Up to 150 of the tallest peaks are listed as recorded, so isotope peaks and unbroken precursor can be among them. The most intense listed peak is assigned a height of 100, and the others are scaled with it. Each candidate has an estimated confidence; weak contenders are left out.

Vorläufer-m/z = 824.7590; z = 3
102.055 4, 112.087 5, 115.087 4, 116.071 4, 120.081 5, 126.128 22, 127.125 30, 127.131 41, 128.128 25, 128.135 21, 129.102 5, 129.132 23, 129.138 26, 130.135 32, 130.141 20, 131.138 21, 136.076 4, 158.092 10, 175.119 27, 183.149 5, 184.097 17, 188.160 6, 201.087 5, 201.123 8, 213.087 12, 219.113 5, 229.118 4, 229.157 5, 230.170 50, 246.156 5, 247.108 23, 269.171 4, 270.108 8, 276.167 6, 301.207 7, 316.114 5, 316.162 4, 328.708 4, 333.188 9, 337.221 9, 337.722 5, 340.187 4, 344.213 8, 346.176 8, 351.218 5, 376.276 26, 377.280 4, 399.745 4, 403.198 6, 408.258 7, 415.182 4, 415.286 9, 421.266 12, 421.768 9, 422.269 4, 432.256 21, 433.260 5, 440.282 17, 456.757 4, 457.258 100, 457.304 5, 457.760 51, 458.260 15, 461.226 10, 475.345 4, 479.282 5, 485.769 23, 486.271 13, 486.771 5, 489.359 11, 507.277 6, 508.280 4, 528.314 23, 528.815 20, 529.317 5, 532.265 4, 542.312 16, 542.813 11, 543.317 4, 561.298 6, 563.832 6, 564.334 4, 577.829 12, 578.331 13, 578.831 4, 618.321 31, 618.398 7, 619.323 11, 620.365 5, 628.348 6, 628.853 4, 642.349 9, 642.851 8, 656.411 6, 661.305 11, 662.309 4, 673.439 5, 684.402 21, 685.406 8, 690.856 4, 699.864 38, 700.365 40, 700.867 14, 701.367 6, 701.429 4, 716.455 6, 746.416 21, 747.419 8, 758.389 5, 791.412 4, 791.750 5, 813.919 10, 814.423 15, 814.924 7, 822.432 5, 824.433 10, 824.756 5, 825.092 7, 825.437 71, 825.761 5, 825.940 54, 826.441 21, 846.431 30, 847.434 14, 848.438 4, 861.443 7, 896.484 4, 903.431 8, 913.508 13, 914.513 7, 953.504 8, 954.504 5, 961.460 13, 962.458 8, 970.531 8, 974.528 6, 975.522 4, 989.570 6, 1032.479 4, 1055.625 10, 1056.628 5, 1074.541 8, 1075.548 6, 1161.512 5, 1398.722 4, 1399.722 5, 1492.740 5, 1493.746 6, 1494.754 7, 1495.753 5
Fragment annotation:
457.258 → b6++
457.760 → b6++ isotope
230.170 → cleaved tag
127.131 → reporter ion
700.365 → b11++ isotope
699.864 → b11++
130.135 → reporter ion
618.321 → y6
127.125 → reporter ion
846.431 → y7
175.119 → y1
129.138 → reporter ion
128.128 → reporter ion
129.132 → reporter ion
485.769 → b7++
126.128 → reporter ion
432.256 → y4
131.138 → reporter ion
128.135 → reporter ion
684.402 → b4-NH3
130.141 → reporter ion
440.282 → b2-NH3
542.312 → b8++
814.423 → b13++ isotope
458.260 → b6++ 2nd isotope
700.867 → b11++ 2nd isotope
847.434 → y7 isotope
486.271 → b7++ isotope
961.460 → y8
913.508 → b6
578.331 → b9++ isotope
577.829 → b9++
213.087 → internal PD
542.813 → b8++ isotope
619.323 → y6 isotope
813.919 → b13++
158.092 → y1-NH3
333.188 → y3
642.349 → b10++
962.458 → y8 isotope
1074.541 → y9
953.504 → b7-NH3
201.123 → internal DI-CO
685.406 → b4-NH3 isotope
642.851 → b10++ isotope
270.108 → internal PDG
970.531 → b7
914.513 → b6 isotope
814.924 → b13++ 2nd isotope
301.207 → b1
825.092 → precursor+++ isotope
701.367 → b11++ 3rd isotope
1075.548 → y9 isotope
561.298 → y5
457.304 → b2
954.504 → b7-NH3 isotope
433.260 → y4 isotope
1399.722 → b11 isotope
246.156 → y2
316.114 → internal AED
486.771 → b7++ 2nd isotope
824.756 → precursor+++
229.157 → b2++
112.087 → R-NH3 immonium
351.218 → b4++
673.439 → a4
120.081 → F immonium
201.087 → internal AE
543.317 → b8++ 2nd isotope
229.118 → internal DI
578.831 → b9++ 2nd isotope
701.429 → b4
415.182 → internal K[Succinyl]GE
1398.722 → b11
102.055 → E immonium
399.745 → b5++
848.438 → y7 2nd isotope
316.162 → y3-NH3
896.484 → b6-NH3
269.171 → b3-NH3++
690.856 → b11-H2O++
Best match: [TMT6plex]-ARPFPDGLAEDIDK[Succinyl]GEVSAR [0.90]
Modifications: a TMT 6/10/11-plex tag on the N-terminus and succinylation on K14
Theoretical neutral mass: 2471.2495 Da
Mass error: +2.3 ppm
Cleavages seen: 18 of 19
Stretches of unproven order: P3-F4

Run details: Sample origin: Mus musculus. Conditions of this sample: strain: C57BL/6 background; material: tibialis anterior muscle; health: mixed: healthy and Duchenne muscular dystrophy models; time: 80 weeks of age; multiplexed genotypes: wild type, mdx, mdx52 (3 mice each); fraction: IEF fraction 21. Peptides were generated by digestion with trypsin. Instrument: Q Exactive (fragmentation by HCD).